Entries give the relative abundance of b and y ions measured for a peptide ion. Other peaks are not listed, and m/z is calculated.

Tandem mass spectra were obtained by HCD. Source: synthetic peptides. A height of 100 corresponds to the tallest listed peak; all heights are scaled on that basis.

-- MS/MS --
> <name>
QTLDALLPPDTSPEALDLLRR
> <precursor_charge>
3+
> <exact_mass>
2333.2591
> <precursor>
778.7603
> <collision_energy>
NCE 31
Peak,mz,intensity,label
1,175.119,6,y1+
2,230.114,5,b2+
3,279.198,1,y4++
4,343.198,2,b3+
5,458.225,2,b4+
6,529.262,3,b5+
7,541.819,1,y9++
8,557.388,7,y4+
9,585.336,1,y10++
10,635.859,17,y11++
11,642.346,3,b6+
12,693.373,6,y12++
13,741.899,6,y13++
14,755.430,1,b7+
15,790.426,100,y14++
16,846.968,24,y15++
17,856.536,1,y7+
18,903.510,12,y16++
19,939.028,10,y17++
20,996.542,8,y18++
21,1053.084,6,y19++
22,1082.632,1,y9+
23,1103.608,1,y20++
24,1270.711,1,y11+

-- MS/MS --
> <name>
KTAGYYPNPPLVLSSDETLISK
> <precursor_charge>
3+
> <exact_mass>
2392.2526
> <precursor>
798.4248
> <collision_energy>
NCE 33
Peak,mz,intensity,label
1,147.113,7,y1+
2,230.150,1,b2+
3,234.145,39,y2+
4,301.187,2,b3+
5,347.229,21,y3+
6,358.208,2,b4+
7,391.198,3,b7++
8,448.219,11,b8++
9,460.313,11,y4+
10,496.745,18,b9++
11,521.272,24,b5+
12,545.272,19,b10++
13,561.361,11,y5+
14,601.814,8,b11++
15,651.348,4,b12++
16,684.335,57,b6+
17,690.403,11,y6+
18,701.395,4,y13++
19,749.922,54,y14++
20,781.388,7,b7+
21,805.430,12,y7+
22,892.462,26,y8+
23,895.431,100,b8+
24,979.494,54,y9+
25,992.484,4,b9+
26,1092.578,33,y10+
27,1191.647,13,y11+
28,1202.620,13,b11+
29,1301.689,7,b12+
30,1304.731,5,y12+
31,1401.784,7,y13+

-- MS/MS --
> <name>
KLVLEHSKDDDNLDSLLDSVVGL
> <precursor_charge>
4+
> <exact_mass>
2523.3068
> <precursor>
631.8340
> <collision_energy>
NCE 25
Peak,mz,intensity,label
1,132.102,41,y1+
2,189.123,100,y2+
3,288.192,36,y3+
4,465.569,2,b12+++
5,474.292,3,y5+
6,503.263,2,b13+++
7,541.606,13,b14+++
8,570.616,6,b15+++
9,608.311,9,b16+++
10,646.006,12,b17+++
11,684.348,40,b18+++
12,697.849,3,b12++
13,702.403,3,y7+
14,713.359,69,b19+++
15,746.381,11,b20+++
16,754.391,6,b13++
17,779.404,6,b21+++
18,798.411,10,b22+++
19,799.411,4,y22+++
20,811.905,7,b14++
21,855.421,11,b15++
22,911.963,27,b16++
23,968.505,10,b17++
24,1026.018,9,b18++
25,1069.534,35,b19++
26,1119.068,29,b20++

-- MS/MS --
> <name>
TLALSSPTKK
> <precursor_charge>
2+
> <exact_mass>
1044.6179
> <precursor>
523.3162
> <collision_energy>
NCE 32
Peak,mz,intensity,label
1,147.113,5,y1+
2,215.139,60,b2+
3,275.208,3,y2+
4,286.176,35,b3+
5,324.190,1,y6++
6,376.255,1,y3+
7,380.732,3,y7++
8,399.260,2,b4+
9,416.250,22,y8++
10,450.263,1,b9++
11,472.792,8,y9++
12,473.308,13,y4+
13,486.292,1,b5+
14,560.340,10,y5+
15,573.324,1,b6+
16,647.372,43,y6+
17,760.456,33,y7+
18,771.425,1,b8+
19,831.493,100,y8+
20,899.520,1,b9+
21,944.578,1,y9+

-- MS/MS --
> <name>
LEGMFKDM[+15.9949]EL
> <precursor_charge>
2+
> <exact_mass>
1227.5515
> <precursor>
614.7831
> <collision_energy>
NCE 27
Peak,mz,intensity,label
1,132.102,10,y1+
2,243.134,67,b2+
3,261.145,3,y2+
4,300.155,22,b3+
5,431.196,2,b4+
6,549.236,8,b9++
7,558.241,4,y9++
8,651.302,15,y5+
9,798.370,31,y6+
10,929.411,7,y7+
11,968.422,12,b8+
12,986.432,100,y8+
13,1097.464,16,b9+
14,1115.475,19,y9+

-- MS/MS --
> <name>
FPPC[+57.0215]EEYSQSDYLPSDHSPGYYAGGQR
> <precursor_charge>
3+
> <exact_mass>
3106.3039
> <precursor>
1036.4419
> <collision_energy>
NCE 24
Peak,mz,intensity,label
1,175.119,7,y1+
2,245.128,34,b2+
3,303.178,4,y2+
4,596.778,9,y11++
5,631.254,4,b5+
6,746.334,52,y14++
7,760.297,5,b6+
8,802.876,11,y15++
9,884.408,18,y16++
10,923.360,6,b7+
11,968.458,27,y9+
12,985.437,6,y18++
13,1026.918,7,b17++
14,1049.467,8,y19++
15,1055.490,6,y10+
16,1070.434,11,b18++
17,1092.983,11,y20++
18,1174.514,4,y21++
19,1192.549,5,y11+
20,1239.036,10,y22++
21,1303.557,8,y23++
22,1340.510,5,b11+
23,1432.099,100,y25++
24,1491.661,16,y14+
25,1616.657,7,b13+

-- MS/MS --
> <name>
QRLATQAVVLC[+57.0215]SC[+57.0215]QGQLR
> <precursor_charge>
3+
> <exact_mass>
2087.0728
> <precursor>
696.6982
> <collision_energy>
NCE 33
Peak,mz,intensity,label
1,175.119,47,y1+
2,288.203,17,y2+
3,349.701,21,b6++
4,385.219,63,b7++
5,416.262,7,y3+
6,434.754,35,b8++
7,469.288,7,b4+
8,473.283,32,y4+
9,484.288,12,b9++
10,504.721,8,y8++
11,570.336,10,b5+
12,601.342,20,y5+
13,698.394,22,b6+
14,761.372,36,y6+
15,769.432,93,b7+
16,848.404,85,y7+
17,868.500,85,b8+
18,967.568,63,b9+
19,1008.435,100,y8+
20,1080.652,19,b10+
21,1121.519,61,y9+
22,1220.587,36,y10+

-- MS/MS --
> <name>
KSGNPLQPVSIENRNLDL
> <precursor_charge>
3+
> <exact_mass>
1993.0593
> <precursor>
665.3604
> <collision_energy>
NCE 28
Peak,mz,intensity,label
1,132.102,14,y1+
2,247.129,20,y2+
3,299.171,11,b6++
4,363.201,24,b7++
5,387.199,17,b4+
6,411.727,18,b8++
7,461.261,5,b9++
8,484.251,21,b5+
9,504.777,5,b10++
10,597.336,29,b6+
11,630.357,3,y5+
12,635.344,18,y11++
13,725.394,100,b7+
14,744.400,18,y6+
15,760.913,4,b14++
16,804.441,3,y14++
17,817.934,8,b15++
18,873.442,31,y7+
19,874.476,35,b16++
20,921.515,9,b9+
21,931.990,38,b17++
22,986.527,14,y8+
23,1008.547,6,b10+
24,1073.559,70,y9+
25,1269.680,12,y11+

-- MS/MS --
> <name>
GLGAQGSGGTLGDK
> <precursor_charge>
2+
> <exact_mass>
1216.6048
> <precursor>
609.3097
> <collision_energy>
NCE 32
Peak,mz,intensity,label
1,147.113,7,y1+
2,171.113,19,b2+
3,228.134,49,b3+
4,262.140,4,y2+
5,299.171,15,b4+
6,319.161,21,y3+
7,367.688,1,y8++
8,427.230,5,b5+
9,432.245,10,y4+
10,460.228,8,y10++
11,495.746,1,y11++
12,524.257,1,y12++
13,533.293,4,y5+
14,580.799,2,y13++
15,590.314,7,y6+
16,647.336,21,y7+
17,734.368,21,y8+
18,791.389,100,y9+
19,919.448,27,y10+
20,990.485,7,y11+
21,1047.506,26,y12+

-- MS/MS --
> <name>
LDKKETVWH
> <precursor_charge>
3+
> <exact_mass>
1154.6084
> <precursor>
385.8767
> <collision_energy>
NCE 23
Peak,mz,intensity,label
1,156.077,19,y1+
2,229.118,9,b2+
3,271.640,2,y4++
4,307.679,6,b5++
5,342.156,11,y2+
6,358.203,2,b6++
7,400.208,4,y6++
8,407.737,1,b7++
9,441.224,4,y3+
10,464.256,49,y7++
11,500.777,2,b8++
12,521.769,100,y8++
13,542.272,7,y4+
14,614.351,2,b5+
15,671.315,6,y5+
16,799.410,8,y6+
17,814.467,2,b7+

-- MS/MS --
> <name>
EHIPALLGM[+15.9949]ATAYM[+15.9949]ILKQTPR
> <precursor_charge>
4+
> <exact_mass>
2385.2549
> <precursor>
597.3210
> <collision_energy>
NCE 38
Peak,mz,intensity,label
1,175.119,30,y1+
2,267.109,71,b2+
3,272.172,23,y2+
4,331.187,3,b6++
5,373.219,15,y3+
6,380.193,100,b3+
7,416.240,4,b8++
8,501.278,33,y4+
9,501.792,4,y8++
10,548.283,44,b5+
11,583.324,15,y9++
12,618.842,16,y10++
13,629.373,46,y5+
14,661.367,51,b6+
15,669.366,18,y11++
16,704.884,9,y12++
17,742.457,37,y6+
18,831.472,19,b8+
19,855.541,29,y7+
20,1002.576,5,y8+
21,1165.640,5,y9+

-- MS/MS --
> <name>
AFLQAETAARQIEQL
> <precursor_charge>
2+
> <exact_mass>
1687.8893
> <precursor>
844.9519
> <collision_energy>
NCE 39
Peak,mz,intensity,label
1,132.102,9,y1+
2,219.113,100,b2+
3,260.160,8,y2+
4,332.197,19,b3+
5,460.255,7,b4+
6,531.293,5,b5+
7,786.447,13,y6+
8,832.420,1,b8+
9,857.484,19,y7+
10,928.521,19,y8+
11,1029.569,38,y9+
12,1059.558,11,b10+
13,1158.611,34,y10+
14,1187.617,8,b11+
15,1229.648,55,y11+
16,1300.701,2,b12+
17,1357.707,20,y12+
18,1429.743,6,b13+
19,1470.791,6,y13+